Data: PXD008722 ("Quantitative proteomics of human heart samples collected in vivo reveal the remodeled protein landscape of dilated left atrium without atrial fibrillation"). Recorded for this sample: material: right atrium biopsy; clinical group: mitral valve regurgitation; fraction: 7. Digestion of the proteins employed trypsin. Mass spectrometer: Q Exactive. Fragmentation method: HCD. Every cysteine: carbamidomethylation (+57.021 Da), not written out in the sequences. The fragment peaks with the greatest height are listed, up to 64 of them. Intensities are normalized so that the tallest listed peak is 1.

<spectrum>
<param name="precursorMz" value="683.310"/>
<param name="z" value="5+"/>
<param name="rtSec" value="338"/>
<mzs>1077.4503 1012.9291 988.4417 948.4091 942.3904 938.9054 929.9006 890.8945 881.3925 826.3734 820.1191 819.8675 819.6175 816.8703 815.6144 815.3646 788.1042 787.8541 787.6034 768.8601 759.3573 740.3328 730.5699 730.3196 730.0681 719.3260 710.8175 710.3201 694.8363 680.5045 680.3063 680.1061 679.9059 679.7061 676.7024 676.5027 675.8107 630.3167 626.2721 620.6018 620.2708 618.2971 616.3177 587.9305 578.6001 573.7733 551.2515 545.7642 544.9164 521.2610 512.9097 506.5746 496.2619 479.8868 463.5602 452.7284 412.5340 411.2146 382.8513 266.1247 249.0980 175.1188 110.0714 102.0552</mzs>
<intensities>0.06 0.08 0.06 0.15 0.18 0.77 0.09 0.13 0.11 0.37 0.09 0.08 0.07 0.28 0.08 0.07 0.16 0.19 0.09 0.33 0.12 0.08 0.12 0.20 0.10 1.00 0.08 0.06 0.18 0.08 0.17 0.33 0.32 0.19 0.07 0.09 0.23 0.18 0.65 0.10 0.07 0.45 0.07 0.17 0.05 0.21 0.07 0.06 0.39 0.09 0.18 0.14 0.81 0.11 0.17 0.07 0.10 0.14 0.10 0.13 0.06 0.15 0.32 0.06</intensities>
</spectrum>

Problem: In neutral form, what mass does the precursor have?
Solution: Neutral mass = 5 × (m/z − 1.00728) = 3411.514 Da.

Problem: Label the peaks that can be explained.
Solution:
m/z 102.0552: imm(E)
m/z 110.0714: imm(H)
m/z 175.1188: y1
m/z 249.0980: b2-17
m/z 266.1247: b2
m/z 382.8513: b10^3
m/z 412.5340: y10^3
m/z 452.7284: y7^2
m/z 463.5602: b12^3
m/z 479.8868: y12^3
m/z 496.2619: y4
m/z 506.5746: b13^3
m/z 512.9097: y13^3
m/z 521.2610: y8^2
m/z 544.9164: b14^3
m/z 551.2515: y14^3
m/z 573.7733: b10^2
m/z 587.9305: b15^3
m/z 618.2971: y10^2
m/z 626.2721: b16^3
m/z 630.3167: b5
m/z 675.8107: y11^2
m/z 679.7061: precursor-18^5
m/z 679.9059: precursor-17^5
m/z 680.1061: precursor-17^5 M+1
m/z 680.3063: precursor-17^5 M+2
m/z 680.5045: precursor-17^5 M+3
m/z 694.8363: b12^2
m/z 710.3201: y12-18^2
m/z 710.8175: y12-17^2
m/z 719.3260: y12^2
m/z 759.3573: b13^2
m/z 768.8601: y13^2
m/z 816.8703: b14^2
m/z 826.3734: y14^2
m/z 881.3925: b15^2
m/z 890.8945: y15^2
m/z 929.9006: b16-18^2
m/z 938.9054: b16^2
m/z 948.4091: y16^2
m/z 988.4417: b17^2
m/z 1012.9291: y17^2
m/z 1077.4503: y18^2

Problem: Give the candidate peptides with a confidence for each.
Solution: HQAHRHQGHGIEEDEDVSDGHHHRDPSHR
Certainty: confident

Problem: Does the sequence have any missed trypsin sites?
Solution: 2, located after R5 and R24.

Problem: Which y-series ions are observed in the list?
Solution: y1, y4, y7, y8, y10, y11, y12, y13, y14, y15, y16, y17 and y18.

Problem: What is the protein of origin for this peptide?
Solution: Sarcoplasmic reticulum histidine-rich calcium-binding protein (HRC, P23327), residues 268 to 296.

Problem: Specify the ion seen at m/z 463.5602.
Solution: What appears at m/z 463.5602 is b12^3, namely the first 12 residues (HQAHRHQGHGIE), charge 3+.